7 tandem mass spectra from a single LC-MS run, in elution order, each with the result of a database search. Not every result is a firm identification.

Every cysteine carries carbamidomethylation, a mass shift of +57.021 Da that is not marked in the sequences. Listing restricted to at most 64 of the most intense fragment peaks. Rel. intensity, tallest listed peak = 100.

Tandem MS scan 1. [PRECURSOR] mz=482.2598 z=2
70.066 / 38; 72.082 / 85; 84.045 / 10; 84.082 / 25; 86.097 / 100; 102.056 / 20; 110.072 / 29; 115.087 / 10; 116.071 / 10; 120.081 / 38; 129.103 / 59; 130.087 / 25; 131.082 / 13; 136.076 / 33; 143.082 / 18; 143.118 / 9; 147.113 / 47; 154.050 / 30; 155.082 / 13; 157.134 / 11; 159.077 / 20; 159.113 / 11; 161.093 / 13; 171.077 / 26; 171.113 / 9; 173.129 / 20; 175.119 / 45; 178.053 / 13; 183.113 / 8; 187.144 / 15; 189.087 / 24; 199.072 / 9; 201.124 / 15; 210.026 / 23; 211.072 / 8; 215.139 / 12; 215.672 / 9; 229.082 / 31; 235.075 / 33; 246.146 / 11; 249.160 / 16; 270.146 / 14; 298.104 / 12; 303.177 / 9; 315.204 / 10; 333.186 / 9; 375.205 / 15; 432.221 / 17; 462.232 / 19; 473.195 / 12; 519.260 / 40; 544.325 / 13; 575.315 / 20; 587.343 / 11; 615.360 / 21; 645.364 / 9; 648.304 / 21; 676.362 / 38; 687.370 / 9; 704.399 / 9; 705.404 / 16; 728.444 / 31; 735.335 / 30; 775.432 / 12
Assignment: STVTLETGR
Conf.: confident, 99%
Peak labels:
72.082: imm. V
84.045: imm. E-H2O
86.097: imm. L/I
102.056: imm. E
161.093: a2
171.077: b2-H2O
175.119: y1
189.087: b2
270.146: b3-H2O
333.186: y3
462.232: y4
575.315: y5
676.362: y6
775.432: y7

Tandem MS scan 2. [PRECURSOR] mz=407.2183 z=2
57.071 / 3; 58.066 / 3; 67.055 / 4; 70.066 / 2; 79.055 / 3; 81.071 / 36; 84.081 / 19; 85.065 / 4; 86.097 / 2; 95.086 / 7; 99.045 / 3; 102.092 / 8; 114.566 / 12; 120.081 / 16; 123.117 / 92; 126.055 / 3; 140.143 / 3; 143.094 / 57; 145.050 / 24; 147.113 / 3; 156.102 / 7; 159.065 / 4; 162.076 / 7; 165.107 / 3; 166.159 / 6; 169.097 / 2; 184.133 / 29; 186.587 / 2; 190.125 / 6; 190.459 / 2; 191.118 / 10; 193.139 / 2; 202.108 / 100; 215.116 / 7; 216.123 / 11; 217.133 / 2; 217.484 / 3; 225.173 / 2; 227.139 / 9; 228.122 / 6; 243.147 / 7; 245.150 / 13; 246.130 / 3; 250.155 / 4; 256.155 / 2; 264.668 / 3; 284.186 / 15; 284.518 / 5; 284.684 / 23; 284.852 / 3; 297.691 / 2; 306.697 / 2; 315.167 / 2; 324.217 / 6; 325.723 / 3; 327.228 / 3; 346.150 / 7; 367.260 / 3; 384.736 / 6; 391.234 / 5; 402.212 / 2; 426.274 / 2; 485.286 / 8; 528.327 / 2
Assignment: AFGFPFK
Conf.: leaning, 70%
Peak labels:
70.066: imm. P
84.081: imm. K-NH3
120.081: imm. F
147.113: y1
191.118: a2
391.234: y3

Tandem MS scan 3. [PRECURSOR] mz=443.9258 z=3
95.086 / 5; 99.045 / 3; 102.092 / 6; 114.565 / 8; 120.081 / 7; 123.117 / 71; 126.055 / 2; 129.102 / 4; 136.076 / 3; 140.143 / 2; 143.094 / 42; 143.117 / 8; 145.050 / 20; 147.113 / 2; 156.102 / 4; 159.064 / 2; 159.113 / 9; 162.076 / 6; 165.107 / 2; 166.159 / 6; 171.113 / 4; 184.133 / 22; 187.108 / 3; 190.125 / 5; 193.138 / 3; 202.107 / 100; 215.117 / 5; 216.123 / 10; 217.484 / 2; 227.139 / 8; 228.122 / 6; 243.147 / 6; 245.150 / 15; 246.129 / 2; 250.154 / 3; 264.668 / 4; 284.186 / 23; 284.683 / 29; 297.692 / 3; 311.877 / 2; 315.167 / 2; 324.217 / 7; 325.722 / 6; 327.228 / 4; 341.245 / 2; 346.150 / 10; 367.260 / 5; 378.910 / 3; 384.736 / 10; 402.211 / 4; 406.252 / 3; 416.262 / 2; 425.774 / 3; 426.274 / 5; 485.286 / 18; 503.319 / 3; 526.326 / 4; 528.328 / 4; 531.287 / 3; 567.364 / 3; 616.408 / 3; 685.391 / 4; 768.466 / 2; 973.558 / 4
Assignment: VASVDELIDKLK
Conf.: fairly confident, 90%
Peak labels:
129.102: y1-H2O
143.117: a2
147.113: y1
171.113: b2
503.319: y4
616.408: y5
973.558: y8

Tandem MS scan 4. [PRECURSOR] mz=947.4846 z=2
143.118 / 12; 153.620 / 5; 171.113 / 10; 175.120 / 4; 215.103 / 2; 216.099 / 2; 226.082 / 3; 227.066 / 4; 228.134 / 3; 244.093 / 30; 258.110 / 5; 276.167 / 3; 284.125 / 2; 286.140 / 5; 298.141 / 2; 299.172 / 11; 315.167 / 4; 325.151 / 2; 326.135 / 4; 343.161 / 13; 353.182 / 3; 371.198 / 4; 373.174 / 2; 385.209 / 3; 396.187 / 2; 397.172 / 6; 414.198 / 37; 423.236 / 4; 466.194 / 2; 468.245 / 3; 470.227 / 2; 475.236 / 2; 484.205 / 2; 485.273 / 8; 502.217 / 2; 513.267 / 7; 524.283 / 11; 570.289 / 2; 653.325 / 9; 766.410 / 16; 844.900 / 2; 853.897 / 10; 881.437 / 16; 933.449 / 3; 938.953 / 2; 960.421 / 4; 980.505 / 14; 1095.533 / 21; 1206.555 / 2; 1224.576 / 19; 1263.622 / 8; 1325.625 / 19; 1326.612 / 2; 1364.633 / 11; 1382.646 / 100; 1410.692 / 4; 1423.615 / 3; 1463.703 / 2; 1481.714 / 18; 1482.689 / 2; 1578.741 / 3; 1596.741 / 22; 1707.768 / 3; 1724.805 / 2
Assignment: EQIIFPEIEYDKVDR
Conf.: fairly confident, 90%
Peak labels:
175.120: y1
258.110: b2
353.182: b3-H2O
371.198: b3
1263.622: y10
1410.692: y11
Another precursor seems to contribute: AVQDVGTEDVDLETFTR, 2+, precursor 947.96. Ions: b2 171.113, y2 276.167, b3 299.172, b4 414.198, y3 423.236, b5 513.267, y4 524.283, b6 570.289, y5 653.325, y6 766.410, y7 881.437, y8 980.505, y9 1095.533, y10 1224.576, y11 1325.625, y12 1382.646, y13 1481.714, y14 1596.741, y15 1724.805

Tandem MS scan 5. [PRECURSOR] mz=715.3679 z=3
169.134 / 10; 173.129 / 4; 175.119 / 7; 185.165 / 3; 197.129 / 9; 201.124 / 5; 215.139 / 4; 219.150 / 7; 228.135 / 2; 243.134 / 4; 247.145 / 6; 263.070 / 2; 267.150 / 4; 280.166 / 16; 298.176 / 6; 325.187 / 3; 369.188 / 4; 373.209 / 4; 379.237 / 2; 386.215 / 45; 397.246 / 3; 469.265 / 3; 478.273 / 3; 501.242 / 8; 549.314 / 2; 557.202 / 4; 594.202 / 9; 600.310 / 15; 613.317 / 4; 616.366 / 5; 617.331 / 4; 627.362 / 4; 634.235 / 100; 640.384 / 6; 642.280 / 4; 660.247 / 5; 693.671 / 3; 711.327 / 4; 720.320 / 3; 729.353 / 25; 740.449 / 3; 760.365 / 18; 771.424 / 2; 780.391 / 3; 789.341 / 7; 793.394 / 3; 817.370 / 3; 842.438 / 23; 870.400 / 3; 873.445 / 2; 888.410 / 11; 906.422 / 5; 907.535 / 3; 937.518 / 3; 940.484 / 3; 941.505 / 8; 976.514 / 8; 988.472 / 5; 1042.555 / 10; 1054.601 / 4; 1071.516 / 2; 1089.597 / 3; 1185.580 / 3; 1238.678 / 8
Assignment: VFTEDGASVPVTVIEVDPNR
Conf.: confident, 99%
Peak labels:
175.119: y1
219.150: a2
247.145: b2
280.166: internal PVT-H2O
298.176: internal PVT
369.188: y3-NH3
386.215: y3
397.246: internal VPVT
501.242: y4
600.310: y5
720.320: b7
729.353: y6
789.341: b8-H2O
842.438: y7
888.410: b9-H2O
906.422: b9
941.505: y8
1042.555: y9
1185.580: b12-H2O
1238.678: y11

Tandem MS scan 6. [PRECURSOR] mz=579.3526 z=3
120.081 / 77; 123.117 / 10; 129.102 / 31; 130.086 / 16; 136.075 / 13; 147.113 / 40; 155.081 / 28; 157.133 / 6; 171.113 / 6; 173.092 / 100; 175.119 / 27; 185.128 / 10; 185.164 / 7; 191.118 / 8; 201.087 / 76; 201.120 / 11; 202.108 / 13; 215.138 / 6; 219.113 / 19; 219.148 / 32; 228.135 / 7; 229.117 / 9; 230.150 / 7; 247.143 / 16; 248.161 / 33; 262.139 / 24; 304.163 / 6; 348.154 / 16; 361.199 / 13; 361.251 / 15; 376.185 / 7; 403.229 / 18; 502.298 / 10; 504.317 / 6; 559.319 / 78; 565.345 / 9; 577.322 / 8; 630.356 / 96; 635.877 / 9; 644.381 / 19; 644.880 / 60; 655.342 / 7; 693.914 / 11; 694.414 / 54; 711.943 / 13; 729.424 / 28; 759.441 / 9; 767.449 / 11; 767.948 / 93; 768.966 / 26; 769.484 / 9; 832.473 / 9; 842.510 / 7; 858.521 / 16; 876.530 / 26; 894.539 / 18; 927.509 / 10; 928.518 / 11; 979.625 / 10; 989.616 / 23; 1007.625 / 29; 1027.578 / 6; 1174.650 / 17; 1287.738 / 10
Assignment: EALLRPLTLVAGVVER
Conf.: confident, 99%
Peak labels:
173.092: a2
175.119: y1
201.087: b2
228.135: internal VAG
304.163: y2
403.229: y3
502.298: y4
504.317: b9^2
559.319: y5
565.345: b5-H2O
630.356: y6
711.943: y13^2
729.424: y7
842.510: y8
876.530: b8-H2O
894.539: b8
979.625: a9
989.616: b9-H2O
1007.625: b9

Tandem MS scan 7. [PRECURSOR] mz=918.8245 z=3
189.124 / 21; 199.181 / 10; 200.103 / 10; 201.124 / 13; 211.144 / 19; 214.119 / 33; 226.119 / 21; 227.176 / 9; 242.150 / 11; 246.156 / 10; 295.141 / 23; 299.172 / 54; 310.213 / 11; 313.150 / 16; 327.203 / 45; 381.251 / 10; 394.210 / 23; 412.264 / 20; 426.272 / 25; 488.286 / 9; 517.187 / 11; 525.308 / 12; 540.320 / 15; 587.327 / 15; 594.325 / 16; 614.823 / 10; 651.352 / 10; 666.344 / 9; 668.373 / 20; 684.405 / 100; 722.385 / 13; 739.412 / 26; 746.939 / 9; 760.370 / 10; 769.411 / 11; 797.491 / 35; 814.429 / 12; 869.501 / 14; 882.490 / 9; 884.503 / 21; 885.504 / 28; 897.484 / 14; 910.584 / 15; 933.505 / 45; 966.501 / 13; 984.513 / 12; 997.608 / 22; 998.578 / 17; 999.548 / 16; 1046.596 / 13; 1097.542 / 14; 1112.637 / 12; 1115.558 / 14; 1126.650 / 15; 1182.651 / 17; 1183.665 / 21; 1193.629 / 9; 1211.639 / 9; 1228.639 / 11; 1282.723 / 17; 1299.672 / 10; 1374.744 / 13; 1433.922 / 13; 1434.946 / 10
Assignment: ANILQQAGTSMLAQANQTPQSVLSLLG
Conf.: fairly confident, 90%
Peak labels:
189.124: y2
295.141: internal PQS-H2O
299.172: b3
313.150: internal PQS
525.308: internal PQSVL
540.320: b5
651.352: b6-NH3
668.373: b6
722.385: b7-NH3
739.412: b7
897.484: b9
966.501: b10-H2O
984.513: b10
1097.542: b11-H2O
1115.558: b11
1228.639: b12
1299.672: b13

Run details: The protease here was trypsin. Peptides were fragmented with HCD and the spectra were recorded on Q Exactive HF-X.